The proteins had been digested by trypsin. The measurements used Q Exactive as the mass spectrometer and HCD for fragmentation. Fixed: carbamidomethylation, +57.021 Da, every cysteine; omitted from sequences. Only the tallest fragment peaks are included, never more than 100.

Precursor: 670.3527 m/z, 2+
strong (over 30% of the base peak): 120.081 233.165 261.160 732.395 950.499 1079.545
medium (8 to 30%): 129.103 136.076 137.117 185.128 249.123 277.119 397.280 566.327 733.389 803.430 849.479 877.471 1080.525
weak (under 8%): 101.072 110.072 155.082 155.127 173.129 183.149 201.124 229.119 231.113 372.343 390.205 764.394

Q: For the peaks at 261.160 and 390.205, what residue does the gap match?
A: Subtraction gives 129.045, which matches the residue mass of glutamate (E) (129.043).

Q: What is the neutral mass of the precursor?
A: The expression (m/z − 1.00728) × 2 evaluates to 1338.691 Da.

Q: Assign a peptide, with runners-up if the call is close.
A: LFEFAGYDVLR[Label:13C(6)15N(4)]
Est. probability: 99%

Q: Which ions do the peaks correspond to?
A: y1 = 185.128, y3 = 397.280, y6 = 732.395, y7 = 803.430, y8 = 950.499, y9 = 1079.545, b2 = 261.160, b3 = 390.205, a2 = 233.165, int. FE-CO = 249.123, int. FE = 277.119, imm(F) = 120.081, imm(Y) = 136.076

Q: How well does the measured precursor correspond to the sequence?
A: We calculate m/z 670.3497, so the error is +4.5 ppm.

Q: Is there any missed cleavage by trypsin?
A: No site was missed.

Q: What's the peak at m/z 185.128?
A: mz=185.128; ion=y1; description=the last residue (R), charge 1+